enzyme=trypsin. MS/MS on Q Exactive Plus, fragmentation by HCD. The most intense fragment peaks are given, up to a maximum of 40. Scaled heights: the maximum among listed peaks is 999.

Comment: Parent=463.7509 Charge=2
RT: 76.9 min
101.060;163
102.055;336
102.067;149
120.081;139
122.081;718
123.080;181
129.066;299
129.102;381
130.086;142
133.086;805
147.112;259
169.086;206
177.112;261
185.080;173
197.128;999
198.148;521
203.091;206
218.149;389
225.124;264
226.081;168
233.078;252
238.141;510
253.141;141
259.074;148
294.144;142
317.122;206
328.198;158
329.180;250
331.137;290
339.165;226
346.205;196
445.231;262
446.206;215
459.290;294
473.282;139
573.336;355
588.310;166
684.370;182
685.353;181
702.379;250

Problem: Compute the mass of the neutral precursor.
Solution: Using (m/z − 1.00728) × 2, the mass is 925.487 Da.

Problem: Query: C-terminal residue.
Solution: K, lysine.

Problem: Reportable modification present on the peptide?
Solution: Yep: cyclisation to pyroglutamate on the N-terminus.

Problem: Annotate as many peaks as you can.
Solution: 102.055: imm(E), 129.102: y1-H2O, 130.086: y1-NH3, 147.112: y1, 197.128: a2, 218.149: y2, 225.124: b2, 328.198: y3-H2O, 329.180: y3-NH3, 346.205: y3, 459.290: y4, 573.336: y5, 684.370: y6-H2O, 685.353: y6-NH3, 702.379: y6

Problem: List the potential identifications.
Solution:
1) (pyro)-QIENLQAK (confidence 99%)

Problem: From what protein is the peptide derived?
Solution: DNA primase (dnaG, A0A395TVC9), residues 560 to 567.

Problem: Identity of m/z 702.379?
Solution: The m/z 702.379 peak is y6, meaning the last 6 residues (ENLQAK), charge 1+.

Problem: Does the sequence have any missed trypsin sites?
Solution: None present.

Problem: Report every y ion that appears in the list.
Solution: y1, y2, y3, y4, y5 and y6.